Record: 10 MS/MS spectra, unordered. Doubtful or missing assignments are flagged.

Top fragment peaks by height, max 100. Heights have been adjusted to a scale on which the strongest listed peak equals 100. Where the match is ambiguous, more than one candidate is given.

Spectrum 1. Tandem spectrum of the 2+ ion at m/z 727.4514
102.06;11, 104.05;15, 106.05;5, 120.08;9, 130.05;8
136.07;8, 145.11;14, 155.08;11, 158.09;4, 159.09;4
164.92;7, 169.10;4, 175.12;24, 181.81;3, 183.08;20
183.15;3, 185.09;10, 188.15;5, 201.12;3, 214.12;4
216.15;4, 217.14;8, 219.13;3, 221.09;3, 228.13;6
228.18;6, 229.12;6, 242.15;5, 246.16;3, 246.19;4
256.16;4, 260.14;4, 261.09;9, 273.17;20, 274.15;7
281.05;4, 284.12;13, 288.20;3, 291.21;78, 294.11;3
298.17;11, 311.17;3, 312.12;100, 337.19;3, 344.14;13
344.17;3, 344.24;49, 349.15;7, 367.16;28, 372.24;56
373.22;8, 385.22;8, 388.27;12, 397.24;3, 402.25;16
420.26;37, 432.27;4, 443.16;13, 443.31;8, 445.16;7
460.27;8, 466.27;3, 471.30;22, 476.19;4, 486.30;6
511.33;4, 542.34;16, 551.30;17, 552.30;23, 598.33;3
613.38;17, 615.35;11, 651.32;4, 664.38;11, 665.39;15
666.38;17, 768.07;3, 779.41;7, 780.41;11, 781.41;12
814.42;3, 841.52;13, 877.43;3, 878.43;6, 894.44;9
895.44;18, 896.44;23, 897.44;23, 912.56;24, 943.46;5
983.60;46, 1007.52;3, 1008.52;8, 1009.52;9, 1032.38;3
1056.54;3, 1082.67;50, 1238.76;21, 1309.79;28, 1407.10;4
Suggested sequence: [+144.1021]-AGVVAALLNVNLR
Probability: 0.99
Bonds covered: 10 of 12
Ions assigned: 175.12 [y1], 288.20 [y2], 402.25 [y3], 615.35 [y5], 841.52 [y7], 912.56 [y8], 983.60 [y9], 1082.67 [y10], 1238.76 [y12], 216.15 [b1], 273.17 [b2], 372.24 [b3], 471.30 [b4], 542.34 [b5], 613.38 [b6], 158.09 [y1-NH3], 385.22 [y3-NH3], 598.33 [y5-NH3], 188.15 [a1], 344.24 [a3], 443.31 [a4], 242.15 [int(VAA)], 256.16 [int(GVV)], 145.11 [whole tag]

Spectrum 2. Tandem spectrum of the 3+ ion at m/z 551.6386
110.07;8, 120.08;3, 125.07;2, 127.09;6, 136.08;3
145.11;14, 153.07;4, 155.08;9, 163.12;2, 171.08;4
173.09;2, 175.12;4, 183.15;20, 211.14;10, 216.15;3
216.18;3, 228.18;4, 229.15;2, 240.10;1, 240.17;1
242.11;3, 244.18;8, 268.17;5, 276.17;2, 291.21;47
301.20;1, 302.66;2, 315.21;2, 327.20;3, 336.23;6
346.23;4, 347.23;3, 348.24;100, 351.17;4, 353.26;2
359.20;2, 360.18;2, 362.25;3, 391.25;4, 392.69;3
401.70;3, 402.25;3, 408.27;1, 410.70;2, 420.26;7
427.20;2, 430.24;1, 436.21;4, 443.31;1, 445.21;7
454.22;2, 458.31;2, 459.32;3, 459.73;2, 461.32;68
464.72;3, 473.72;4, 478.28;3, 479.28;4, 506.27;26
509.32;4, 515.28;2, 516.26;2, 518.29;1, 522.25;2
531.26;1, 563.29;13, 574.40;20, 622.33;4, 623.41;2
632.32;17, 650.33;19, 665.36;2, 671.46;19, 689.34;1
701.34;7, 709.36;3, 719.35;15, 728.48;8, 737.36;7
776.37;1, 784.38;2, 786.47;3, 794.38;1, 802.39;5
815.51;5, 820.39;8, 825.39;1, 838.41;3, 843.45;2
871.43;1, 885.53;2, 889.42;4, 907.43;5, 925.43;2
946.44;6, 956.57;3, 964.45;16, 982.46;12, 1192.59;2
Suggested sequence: [+144.1021]-VFDGSSTSGPLLGK[+144.1021]
Probability: 0.99
Bonds covered: 13 of 13
Ions assigned: 291.21 [y1], 348.24 [y2], 461.32 [y3], 574.40 [y4], 671.46 [y5], 336.23 [y5²⁺], 728.48 [y6], 815.51 [y7], 244.18 [b1], 391.25 [b2], 506.27 [b3], 563.29 [b4], 650.33 [b5], 737.36 [b6], 838.41 [b7], 925.43 [b8], 982.46 [b9], 1192.59 [b11], 443.31 [y3-H2O], 632.32 [b5-H2O], 719.35 [b6-H2O], 820.39 [b7-H2O], 907.43 [b8-H2O], 964.45 [b9-H2O], 216.18 [a1], 478.28 [a3], 622.33 [a5], 709.36 [a6], 127.09 [int(GP-CO)], 155.08 [int(GP)], 183.15 [int(PL-CO)], 211.14 [int(PL)], 242.11 [int(SGP)], 268.17 [int(GPL)], 120.08 [immonium F], 145.11 [whole tag]

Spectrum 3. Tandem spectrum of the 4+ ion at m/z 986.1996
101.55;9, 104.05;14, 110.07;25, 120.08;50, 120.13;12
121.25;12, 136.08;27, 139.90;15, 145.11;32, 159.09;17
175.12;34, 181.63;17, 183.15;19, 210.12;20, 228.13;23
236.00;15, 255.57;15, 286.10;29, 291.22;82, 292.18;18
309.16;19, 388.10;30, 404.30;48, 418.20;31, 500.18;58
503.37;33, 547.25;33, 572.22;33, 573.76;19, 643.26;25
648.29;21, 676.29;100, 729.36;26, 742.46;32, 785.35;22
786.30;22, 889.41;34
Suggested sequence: [+144.1021]-TGDEEVNQEFINMNESDAHAFDDEWQNEVLK[+144.1021]
Probability: 0.60
Other contenders: another sequence or form, probability 0.40
Ions assigned: 291.22 [y1], 404.30 [y2], 503.37 [y3], 418.20 [b3], 547.25 [b4], 676.29 [b5], 889.41 [b7], 648.29 [a5], 228.13 [int(IN)], 104.05 [immonium M], 110.07 [immonium H], 120.08 [immonium F], 159.09 [immonium W], 145.11 [whole tag]

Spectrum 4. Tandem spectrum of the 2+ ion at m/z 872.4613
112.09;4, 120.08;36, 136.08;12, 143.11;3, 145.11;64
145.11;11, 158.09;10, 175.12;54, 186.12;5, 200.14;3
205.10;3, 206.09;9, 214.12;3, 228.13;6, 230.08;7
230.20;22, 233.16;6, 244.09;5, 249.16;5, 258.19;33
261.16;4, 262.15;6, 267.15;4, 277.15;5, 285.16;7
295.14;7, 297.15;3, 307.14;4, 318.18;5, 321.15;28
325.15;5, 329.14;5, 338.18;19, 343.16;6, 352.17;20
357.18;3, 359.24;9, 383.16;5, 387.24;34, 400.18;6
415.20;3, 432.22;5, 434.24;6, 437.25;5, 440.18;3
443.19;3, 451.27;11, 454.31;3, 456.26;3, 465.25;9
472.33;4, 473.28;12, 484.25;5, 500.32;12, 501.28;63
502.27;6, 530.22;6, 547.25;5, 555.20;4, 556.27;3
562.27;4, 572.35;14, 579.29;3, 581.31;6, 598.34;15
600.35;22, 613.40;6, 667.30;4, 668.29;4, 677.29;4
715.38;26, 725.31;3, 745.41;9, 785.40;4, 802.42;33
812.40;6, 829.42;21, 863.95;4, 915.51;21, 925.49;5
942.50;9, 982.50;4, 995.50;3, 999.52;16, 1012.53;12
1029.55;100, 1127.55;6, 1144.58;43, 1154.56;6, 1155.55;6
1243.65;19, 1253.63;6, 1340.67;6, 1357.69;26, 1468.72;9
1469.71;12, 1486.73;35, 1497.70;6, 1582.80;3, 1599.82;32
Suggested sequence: [+144.1021]-IENVDNLGFFIYR
Probability: 0.99
Bonds covered: 12 of 12
Ions assigned: 175.12 [y1], 338.18 [y2], 451.27 [y3], 598.34 [y4], 745.41 [y5], 802.42 [y6], 915.51 [y7], 1029.55 [y8], 1144.58 [y9], 1243.65 [y10], 1357.69 [y11], 1486.73 [y12], 258.19 [b1], 387.24 [b2], 501.28 [b3], 600.35 [b4], 715.38 [b5], 829.42 [b6], 942.50 [b7], 999.52 [b8], 158.09 [y1-NH3], 321.15 [y2-NH3], 434.24 [y3-NH3], 581.31 [y4-NH3], 785.40 [y6-NH3], 1012.53 [y8-NH3], 1127.55 [y9-NH3], 1340.67 [y11-NH3], 1468.72 [y12-H2O], 1469.71 [y12-NH3], 484.25 [b3-NH3], 812.40 [b6-NH3], 982.50 [b8-NH3], 230.20 [a1], 359.24 [a2], 473.28 [a3], 572.35 [a4], 863.95 [precursor-NH3²⁺], 186.12 [int(NV-CO)], 200.14 [int(NL-CO)], 205.10 [int(GF)], 214.12 [int(NV)], 228.13 [int(NL)], 230.08 [int(DN)], 233.16 [int(FI-CO)], 244.09 [int(EN)], 249.16 [int(IY-CO)], 261.16 [int(FI)], 267.15 [int(FF-CO)], 277.15 [int(IY)], 285.16 [int(NLG)], 295.14 [int(FF)], 318.18 [int(LGF)], 325.15 [int(ENV-H2O)], 329.14 [int(NVD)], 343.16 [int(ENV)], 352.17 [int(GFF)], 400.18 [int(DNLG)], 432.22 [int(NLGF)], 443.19 [int(NVDN)], 465.25 [int(LGFF)], 112.09 [immonium R-NH3], 120.08 [immonium F], 136.08 [immonium Y], 145.11 [whole tag]

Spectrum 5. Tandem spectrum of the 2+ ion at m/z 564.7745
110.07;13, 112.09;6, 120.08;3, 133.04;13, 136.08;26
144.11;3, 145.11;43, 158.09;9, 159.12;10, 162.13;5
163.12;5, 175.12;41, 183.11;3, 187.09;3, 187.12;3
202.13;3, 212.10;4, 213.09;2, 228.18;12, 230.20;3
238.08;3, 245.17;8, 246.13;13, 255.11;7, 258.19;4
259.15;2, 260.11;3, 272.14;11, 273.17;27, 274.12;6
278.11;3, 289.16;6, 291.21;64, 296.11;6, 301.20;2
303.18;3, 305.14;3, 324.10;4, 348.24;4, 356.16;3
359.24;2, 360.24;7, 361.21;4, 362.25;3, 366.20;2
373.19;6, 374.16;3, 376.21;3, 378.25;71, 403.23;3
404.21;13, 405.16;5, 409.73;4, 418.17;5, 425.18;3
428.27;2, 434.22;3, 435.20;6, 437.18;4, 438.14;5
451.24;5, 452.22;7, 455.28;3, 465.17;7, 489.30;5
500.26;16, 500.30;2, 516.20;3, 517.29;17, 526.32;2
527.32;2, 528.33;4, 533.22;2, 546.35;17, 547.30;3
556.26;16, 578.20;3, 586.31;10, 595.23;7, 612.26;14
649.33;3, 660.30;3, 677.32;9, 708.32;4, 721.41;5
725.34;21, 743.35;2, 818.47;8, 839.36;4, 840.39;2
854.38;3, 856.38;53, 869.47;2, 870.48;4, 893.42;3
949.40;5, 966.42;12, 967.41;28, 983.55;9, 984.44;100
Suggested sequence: [+144.1021]-QMLC[+57.0215]YNR
Probability: 0.99
Bonds covered: 6 of 6
Ions assigned: 175.12 [y1], 289.16 [y2], 452.22 [y3], 612.26 [y4], 725.34 [y5], 856.38 [y6], 273.17 [b1], 404.21 [b2], 517.29 [b3], 677.32 [b4], 840.39 [b5], 158.09 [y1-NH3], 272.14 [y2-NH3], 434.22 [y3-H2O], 435.20 [y3-NH3], 595.23 [y4-NH3], 708.32 [y5-NH3], 839.36 [y6-NH3], 660.30 [b4-NH3], 245.17 [a1], 376.21 [a2], 489.30 [a3], 649.33 [a4], 556.26 [precursor-NH3²⁺], 405.16 [int(MLC[+57.0215])], 438.14 [int(C[+57.0215]YN)], 112.09 [immonium R-NH3], 133.04 [immonium C(cam)], 136.08 [immonium Y], 145.11 [whole tag]

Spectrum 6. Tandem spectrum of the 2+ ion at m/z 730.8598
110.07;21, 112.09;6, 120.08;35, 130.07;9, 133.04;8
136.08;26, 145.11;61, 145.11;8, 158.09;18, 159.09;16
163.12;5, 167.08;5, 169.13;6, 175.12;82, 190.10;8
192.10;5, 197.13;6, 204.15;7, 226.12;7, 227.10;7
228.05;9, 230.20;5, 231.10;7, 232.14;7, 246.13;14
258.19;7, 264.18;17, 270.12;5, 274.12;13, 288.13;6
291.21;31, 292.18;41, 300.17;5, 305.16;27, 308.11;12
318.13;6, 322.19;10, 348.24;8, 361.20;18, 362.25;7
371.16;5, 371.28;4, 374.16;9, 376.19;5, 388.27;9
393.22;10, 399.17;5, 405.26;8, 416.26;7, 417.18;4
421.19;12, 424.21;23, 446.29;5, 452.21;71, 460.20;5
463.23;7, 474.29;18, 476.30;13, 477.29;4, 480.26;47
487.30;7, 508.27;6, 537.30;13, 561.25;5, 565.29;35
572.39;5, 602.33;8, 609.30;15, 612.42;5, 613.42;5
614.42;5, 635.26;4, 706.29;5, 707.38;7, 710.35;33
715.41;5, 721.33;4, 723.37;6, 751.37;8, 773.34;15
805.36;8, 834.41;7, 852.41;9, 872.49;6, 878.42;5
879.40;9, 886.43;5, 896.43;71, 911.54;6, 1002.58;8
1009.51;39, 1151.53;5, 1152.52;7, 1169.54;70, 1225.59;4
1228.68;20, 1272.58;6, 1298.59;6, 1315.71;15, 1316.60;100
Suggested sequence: [+144.1021]-FC[+57.0215]IWTESAFR
Probability: 0.99
Bonds covered: 9 of 9
Ions assigned: 175.12 [y1], 322.19 [y2], 393.22 [y3], 480.26 [y4], 609.30 [y5], 710.35 [y6], 896.43 [y7], 1009.51 [y8], 1169.54 [y9], 292.18 [b1], 452.21 [b2], 565.29 [b3], 751.37 [b4], 158.09 [y1-NH3], 305.16 [y2-NH3], 376.19 [y3-NH3], 463.23 [y4-NH3], 878.42 [y7-H2O], 879.40 [y7-NH3], 1151.53 [y9-H2O], 1152.52 [y9-NH3], 834.41 [b5-H2O], 264.18 [a1], 424.21 [a2], 537.30 [a3], 231.10 [int(TE)], 246.13 [int(C[+57.0215]I-CO)], 270.12 [int(WT-H2O)], 274.12 [int(C[+57.0215]I)], 288.13 [int(WT)], 300.17 [int(IW)], 318.13 [int(TES)], 399.17 [int(WTE-H2O)], 417.18 [int(WTE)], 460.20 [int(C[+57.0215]IW)], 561.25 [int(C[+57.0215]IWT)], 112.09 [immonium R-NH3], 120.08 [immonium F], 133.04 [immonium C(cam)], 159.09 [immonium W], 145.11 [whole tag]

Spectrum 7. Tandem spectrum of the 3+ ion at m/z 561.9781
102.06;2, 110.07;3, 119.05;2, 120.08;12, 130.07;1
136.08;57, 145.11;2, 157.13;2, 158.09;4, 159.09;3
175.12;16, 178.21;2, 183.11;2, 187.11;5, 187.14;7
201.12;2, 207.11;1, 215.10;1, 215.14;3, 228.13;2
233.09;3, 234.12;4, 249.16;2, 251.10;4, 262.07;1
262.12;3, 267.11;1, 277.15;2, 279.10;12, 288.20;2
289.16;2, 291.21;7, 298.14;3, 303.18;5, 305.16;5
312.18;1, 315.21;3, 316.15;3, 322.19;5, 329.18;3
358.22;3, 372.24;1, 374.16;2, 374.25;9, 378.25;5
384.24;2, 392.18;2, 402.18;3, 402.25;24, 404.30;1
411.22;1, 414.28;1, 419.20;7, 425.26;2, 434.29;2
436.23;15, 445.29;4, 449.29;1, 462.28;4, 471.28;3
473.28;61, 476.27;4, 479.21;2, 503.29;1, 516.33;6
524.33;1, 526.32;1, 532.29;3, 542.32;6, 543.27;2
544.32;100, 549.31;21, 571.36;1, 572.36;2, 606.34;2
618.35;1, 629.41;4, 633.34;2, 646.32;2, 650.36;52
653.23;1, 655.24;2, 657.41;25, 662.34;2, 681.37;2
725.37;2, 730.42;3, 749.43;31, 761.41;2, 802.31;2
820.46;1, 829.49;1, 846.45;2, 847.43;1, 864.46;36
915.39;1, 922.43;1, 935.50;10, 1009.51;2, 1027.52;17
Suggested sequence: [+144.1021]-GTVAAIYDVTLNFR
Probability: 0.99
Bonds covered: 12 of 13
Ions assigned: 175.12 [y1], 322.19 [y2], 436.23 [y3], 549.31 [y4], 650.36 [y5], 749.43 [y6], 864.46 [y7], 1027.52 [y8], 303.18 [b2], 402.25 [b3], 473.28 [b4], 544.32 [b5], 657.41 [b6], 935.50 [b8], 158.09 [y1-NH3], 305.16 [y2-NH3], 419.20 [y3-NH3], 532.29 [y4-NH3], 633.34 [y5-NH3], 846.45 [y7-H2O], 847.43 [y7-NH3], 1009.51 [y8-H2O], 384.24 [b3-H2O], 526.32 [b5-H2O], 374.25 [a3], 445.29 [a4], 516.33 [a5], 629.41 [a6], 183.11 [int(TV-H2O)], 187.11 [int(DV-CO)], 187.14 [int(TL-CO)], 201.12 [int(TV)], 215.10 [int(DV)], 215.14 [int(TL)], 228.13 [int(LN)], 234.12 [int(NF-CO)], 249.16 [int(IY-CO)], 251.10 [int(YD-CO)], 262.12 [int(NF)], 277.15 [int(IY)], 279.10 [int(YD)], 298.14 [int(DVT-H2O)], 316.15 [int(DVT)], 329.18 [int(TLN)], 392.18 [int(IYD)], 479.21 [int(YDVT)], 120.08 [immonium F], 136.08 [immonium Y], 145.11 [whole tag]

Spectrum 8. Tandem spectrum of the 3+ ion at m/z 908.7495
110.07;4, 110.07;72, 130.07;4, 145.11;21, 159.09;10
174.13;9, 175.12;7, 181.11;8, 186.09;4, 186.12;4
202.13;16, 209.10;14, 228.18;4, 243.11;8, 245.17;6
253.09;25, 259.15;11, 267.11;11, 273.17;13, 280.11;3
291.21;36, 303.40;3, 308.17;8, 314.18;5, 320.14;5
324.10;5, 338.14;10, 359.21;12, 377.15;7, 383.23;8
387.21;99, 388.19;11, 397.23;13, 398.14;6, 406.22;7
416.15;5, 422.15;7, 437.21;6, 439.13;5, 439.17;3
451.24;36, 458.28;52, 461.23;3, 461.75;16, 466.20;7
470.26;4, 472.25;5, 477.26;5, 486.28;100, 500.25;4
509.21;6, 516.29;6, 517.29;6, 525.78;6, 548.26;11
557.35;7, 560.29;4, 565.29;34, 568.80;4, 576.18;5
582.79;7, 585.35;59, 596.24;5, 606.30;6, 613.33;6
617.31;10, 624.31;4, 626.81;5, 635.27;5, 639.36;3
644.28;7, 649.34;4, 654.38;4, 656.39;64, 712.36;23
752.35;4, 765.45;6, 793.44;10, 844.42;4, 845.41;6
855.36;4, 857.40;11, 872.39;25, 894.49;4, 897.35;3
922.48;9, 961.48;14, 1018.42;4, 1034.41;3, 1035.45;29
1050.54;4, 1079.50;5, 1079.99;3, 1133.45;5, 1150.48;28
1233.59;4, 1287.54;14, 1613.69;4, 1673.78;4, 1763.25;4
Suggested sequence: [+144.1021]-GANVVAHEQNSWHDYC[+57.0215]FNC[+57.0215]K[+144.1021]
Probability: 0.99
Bonds covered: 18 of 19
Ions assigned: 291.21 [y1], 451.24 [y2], 565.29 [y3], 712.36 [y4], 872.39 [y5], 1035.45 [y6], 1150.48 [y7], 1287.54 [y8], 644.28 [y8²⁺], 202.13 [b1], 273.17 [b2], 387.21 [b3], 486.28 [b4], 585.35 [b5], 656.39 [b6], 793.44 [b7], 397.23 [b7²⁺], 922.48 [b8], 461.75 [b8²⁺], 1050.54 [b9], 525.78 [b9²⁺], 582.79 [b10²⁺], 548.26 [y3-NH3], 855.36 [y5-NH3], 1018.42 [y6-NH3], 1133.45 [y7-NH3], 635.27 [y8-H2O²⁺], 639.36 [b6-NH3], 617.31 [b11-H2O²⁺], 174.13 [a1], 245.17 [a2], 359.21 [a3], 458.28 [a4], 557.35 [a5], 765.45 [a7], 894.49 [a8], 181.11 [int(AH-CO)], 186.09 [int(AN)], 209.10 [int(AH)], 243.11 [int(QN)], 253.09 [int(HD)], 267.11 [int(HE)], 308.17 [int(VAH)], 320.14 [int(AHE-H2O)], 324.10 [int(YC[+57.0215])], 338.14 [int(AHE)], 416.15 [int(HDY)], 422.15 [int(C[+57.0215]FN)], 437.21 [int(VAHE)], 439.13 [int(DYC[+57.0215])], 439.17 [int(WHD)], 466.20 [int(AHEQ)], 509.21 [int(HEQN)], 576.18 [int(HDYC[+57.0215])], 110.07 [immonium H], 159.09 [immonium W], 145.11 [whole tag]

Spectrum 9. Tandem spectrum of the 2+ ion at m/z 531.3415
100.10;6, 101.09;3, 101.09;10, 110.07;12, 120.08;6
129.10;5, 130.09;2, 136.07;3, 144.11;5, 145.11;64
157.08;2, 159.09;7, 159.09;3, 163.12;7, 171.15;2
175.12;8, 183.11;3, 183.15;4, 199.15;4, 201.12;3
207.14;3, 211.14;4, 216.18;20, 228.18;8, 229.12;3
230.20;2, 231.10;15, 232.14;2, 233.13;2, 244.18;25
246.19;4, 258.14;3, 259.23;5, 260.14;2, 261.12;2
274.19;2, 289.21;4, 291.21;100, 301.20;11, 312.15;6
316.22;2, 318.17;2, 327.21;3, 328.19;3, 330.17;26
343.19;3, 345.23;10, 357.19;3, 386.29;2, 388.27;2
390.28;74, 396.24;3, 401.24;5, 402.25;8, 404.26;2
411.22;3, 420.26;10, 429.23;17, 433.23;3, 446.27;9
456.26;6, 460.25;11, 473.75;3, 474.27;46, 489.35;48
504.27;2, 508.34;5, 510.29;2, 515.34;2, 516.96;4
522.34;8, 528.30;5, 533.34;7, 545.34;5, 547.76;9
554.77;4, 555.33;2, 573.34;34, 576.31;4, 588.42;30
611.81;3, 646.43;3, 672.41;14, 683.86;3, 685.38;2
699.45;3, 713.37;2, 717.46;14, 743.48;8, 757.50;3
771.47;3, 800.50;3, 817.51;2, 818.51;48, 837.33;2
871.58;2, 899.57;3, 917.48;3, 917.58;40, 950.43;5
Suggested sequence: [+144.1021]-VTEVVVK[+144.1021]
Probability: 0.99
Bonds covered: 6 of 6
Ions assigned: 291.21 [y1], 390.28 [y2], 489.35 [y3], 588.42 [y4], 717.46 [y5], 818.51 [y6], 244.18 [b1], 345.23 [b2], 474.27 [b3], 573.34 [b4], 672.41 [b5], 771.47 [b6], 274.19 [y1-NH3], 699.45 [y5-H2O], 800.50 [y6-H2O], 327.21 [b2-H2O], 456.26 [b3-H2O], 555.33 [b4-H2O], 216.18 [a1], 446.27 [a3], 545.34 [a4], 743.48 [a6], 522.34 [precursor-H2O²⁺], 171.15 [int(VV-CO)], 199.15 [int(VV)], 201.12 [int(EV-CO)], 229.12 [int(EV)], 231.10 [int(TE)], 312.15 [int(TEV-H2O)], 328.19 [int(EVV)], 330.17 [int(TEV)], 429.23 [int(TEVV)], 145.11 [whole tag]

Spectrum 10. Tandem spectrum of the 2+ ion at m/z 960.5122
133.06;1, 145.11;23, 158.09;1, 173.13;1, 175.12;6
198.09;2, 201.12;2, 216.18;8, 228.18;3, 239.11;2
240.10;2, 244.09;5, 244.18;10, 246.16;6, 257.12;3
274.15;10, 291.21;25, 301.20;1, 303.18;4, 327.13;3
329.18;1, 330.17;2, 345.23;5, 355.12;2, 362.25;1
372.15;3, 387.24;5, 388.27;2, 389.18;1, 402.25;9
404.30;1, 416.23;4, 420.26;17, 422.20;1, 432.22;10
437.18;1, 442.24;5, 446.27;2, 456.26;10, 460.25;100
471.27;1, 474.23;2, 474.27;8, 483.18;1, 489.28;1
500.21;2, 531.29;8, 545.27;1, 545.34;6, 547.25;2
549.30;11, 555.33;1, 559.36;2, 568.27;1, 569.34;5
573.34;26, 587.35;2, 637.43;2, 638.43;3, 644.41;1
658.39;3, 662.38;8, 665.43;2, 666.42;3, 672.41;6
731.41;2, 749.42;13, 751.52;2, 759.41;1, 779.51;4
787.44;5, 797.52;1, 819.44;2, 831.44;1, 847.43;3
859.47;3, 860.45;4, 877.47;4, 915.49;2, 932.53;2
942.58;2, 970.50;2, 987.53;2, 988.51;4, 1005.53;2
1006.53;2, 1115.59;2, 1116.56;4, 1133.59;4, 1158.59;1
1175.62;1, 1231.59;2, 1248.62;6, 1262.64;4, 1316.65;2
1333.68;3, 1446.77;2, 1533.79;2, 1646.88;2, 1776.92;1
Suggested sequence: [+144.1021]-ELSLASNELK[+144.1021]DEGAR
Probability: 0.99
Bonds covered: 14 of 14
Ions assigned: 175.12 [y1], 246.16 [y2], 303.18 [y3], 432.22 [y4], 547.25 [y5], 819.44 [y6], 932.53 [y7], 531.29 [y8²⁺], 1175.62 [y9], 1262.64 [y10], 1333.68 [y11], 1446.77 [y12], 1533.79 [y13], 1646.88 [y14], 274.15 [b1], 387.24 [b2], 474.27 [b3], 587.35 [b4], 658.39 [b5], 859.47 [b7], 988.51 [b8], 158.09 [y1-NH3], 1158.59 [y9-NH3], 1316.65 [y11-NH3], 456.26 [b3-H2O], 569.34 [b4-H2O], 970.50 [b8-H2O], 446.27 [a3], 559.36 [a4], 145.11 [whole tag]

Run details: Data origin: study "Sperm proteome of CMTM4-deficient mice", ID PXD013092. Sample: Mus musculus. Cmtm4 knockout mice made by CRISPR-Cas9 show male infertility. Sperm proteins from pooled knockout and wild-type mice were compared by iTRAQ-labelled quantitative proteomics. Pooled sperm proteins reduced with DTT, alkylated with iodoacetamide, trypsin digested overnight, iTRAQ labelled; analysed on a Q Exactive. Sample conditions: material: sperm; itraq mix: Cmtm4 knockout and wild type. The enzyme used for digestion was trypsin. Recorded on Q Exactive.